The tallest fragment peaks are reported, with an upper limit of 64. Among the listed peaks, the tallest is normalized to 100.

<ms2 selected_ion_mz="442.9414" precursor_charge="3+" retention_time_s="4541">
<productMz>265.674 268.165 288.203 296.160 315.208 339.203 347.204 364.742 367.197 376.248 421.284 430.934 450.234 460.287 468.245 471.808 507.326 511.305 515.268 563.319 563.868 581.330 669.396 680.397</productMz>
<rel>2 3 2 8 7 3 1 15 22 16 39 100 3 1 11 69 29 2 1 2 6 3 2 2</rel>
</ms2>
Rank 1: EALATLVVNKLR
Est. probability: 80%
Close rivals: EALATLVVNKIR - 20%
The sequence fits with Ile and with Leu.
Neutral mass: 1325.802 Da
Peaks accounted for under the best match: 265.67 -> y4^2; 288.20 -> y2; 296.16 -> b3-H2O; 315.21 -> y5^2; 364.74 -> y6^2; 367.20 -> b4-H2O; 376.25 -> y10^3; 421.28 -> y7^2; 468.25 -> b5-H2O; 471.81 -> y8^2; 507.33 -> y9^2; 511.31 -> b10-H2O^2; 563.87 -> y10^2; 581.33 -> b6-H2O; 680.40 -> b7-H2O

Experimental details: Proteolysis: trypsin. Note that the data were acquired on LTQ Orbitrap Velos with CID fragmentation.